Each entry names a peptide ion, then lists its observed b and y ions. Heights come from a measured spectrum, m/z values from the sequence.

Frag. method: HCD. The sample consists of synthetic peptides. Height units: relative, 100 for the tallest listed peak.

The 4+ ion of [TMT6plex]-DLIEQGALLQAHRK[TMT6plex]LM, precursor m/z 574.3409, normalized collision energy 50
345.197:100 "b1"
388.754:1 "y4^2+"
457.284:7 "y5^2+"
458.281:86 "b2"
492.802:3 "y6^2+"
556.832:4 "y7^2+"
571.365:35 "b3"
613.374:6 "y8^2+"
620.400:5 "y3"
669.916:2 "y9^2+"
700.408:14 "b4"
705.434:1 "y10^2+"
733.945:2 "y11^2+"
828.466:2 "b5"
885.488:3 "b6"
956.525:2 "b7"
984.597:1 "y6"
1069.609:1 "b8"
1182.693:1 "b9"

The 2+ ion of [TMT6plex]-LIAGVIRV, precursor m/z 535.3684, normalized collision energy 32
274.187:1 "y2"
343.254:14 "b1"
456.338:7 "b2"
476.829:22 "b7^2+"
486.340:100 "y4"
527.375:4 "b3"
543.361:3 "y5"
584.397:6 "b4"
614.398:7 "y6"
683.465:14 "b5"
727.482:10 "y7"
796.549:5 "b6"

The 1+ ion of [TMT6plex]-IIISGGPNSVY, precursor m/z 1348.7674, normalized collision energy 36
343.254:92 "b1"
456.338:100 "b2"
569.422:50 "b3"
579.277:2 "y5"
656.454:28 "b4"
713.476:20 "b5"
770.497:24 "b6"
981.593:13 "b8"
1068.625:9 "b9"
1167.693:1 "b10"

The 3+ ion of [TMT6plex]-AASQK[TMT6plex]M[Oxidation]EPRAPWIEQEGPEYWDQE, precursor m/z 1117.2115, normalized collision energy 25
276.119:27 "y2"
301.207:5 "b1"
391.146:9 "y3"
577.225:32 "y4"
610.839:100 "b7^2+"
737.416:8 "b9^2+"
740.289:20 "y5"
772.935:20 "b10^2+"
914.501:16 "b12^2+"
966.384:19 "y7"
971.043:31 "b13^2+"
1023.405:35 "y8"
1035.564:47 "b14^2+"
1099.593:22 "b15^2+"
1164.115:47 "b16^2+"
1192.625:22 "b17^2+"
1305.673:24 "b19^2+"
1387.205:19 "b20^2+"

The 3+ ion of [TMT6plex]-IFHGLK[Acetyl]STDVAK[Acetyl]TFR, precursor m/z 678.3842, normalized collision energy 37
175.119:13 "y1"
314.194:61 "b3^2+"
322.187:6 "y2"
342.705:100 "b4^2+"
343.254:23 "b1"
399.247:9 "b5^2+"
423.235:10 "y3"
484.300:31 "b6^2+"
490.323:54 "b2"
527.816:6 "b7^2+"
593.341:10 "y4"
627.382:27 "b3"
635.853:18 "b9^2+"
664.378:33 "y5"
684.403:37 "b4"
763.446:43 "y6"
797.487:27 "b5"
878.473:30 "y7"
979.521:28 "y8"
1066.553:58 "y9"
1236.658:16 "y10"
1406.764:6 "y12"

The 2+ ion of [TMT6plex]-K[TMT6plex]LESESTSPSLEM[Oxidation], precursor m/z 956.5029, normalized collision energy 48
166.053:100 "y1"
295.096:13 "y2"
408.180:4 "y3"
566.834:41 "b6^2+"
587.428:87 "b1"
592.265:2 "y5"
617.358:9 "b7^2+"
660.874:4 "b8^2+"
700.512:19 "b2"
829.555:22 "b3"
916.587:9 "b4"
1045.629:17 "b5"
1132.661:7 "b6"

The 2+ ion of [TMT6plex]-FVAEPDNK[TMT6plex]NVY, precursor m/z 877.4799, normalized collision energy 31
377.239:50 "b1"
476.307:42 "b2"
539.790:2 "y7^2+"
547.344:37 "b3"
676.387:90 "b4"
680.387:17 "b8^2+"
737.409:58 "b9^2+"
752.450:8 "y4"
773.440:14 "b5"
786.943:56 "b10^2+"
866.493:59 "y5"
888.466:47 "b6"
981.520:5 "y6"
1002.509:5 "b7"
1078.573:100 "y7"
1207.616:20 "y8"
1278.653:42 "y9"
1377.721:29 "y10"

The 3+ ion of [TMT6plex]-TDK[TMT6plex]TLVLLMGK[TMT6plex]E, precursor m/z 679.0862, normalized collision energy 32
446.245:12 "b2"
509.321:50 "b5^2+"
509.812:12 "y7^2+"
558.855:88 "b6^2+"
562.340:50 "y3"
615.397:100 "b7^2+"
671.939:88 "b8^2+"
693.380:50 "y4"
737.459:25 "b9^2+"
795.507:12 "y10^2+"
806.464:38 "y5"
919.548:25 "y6"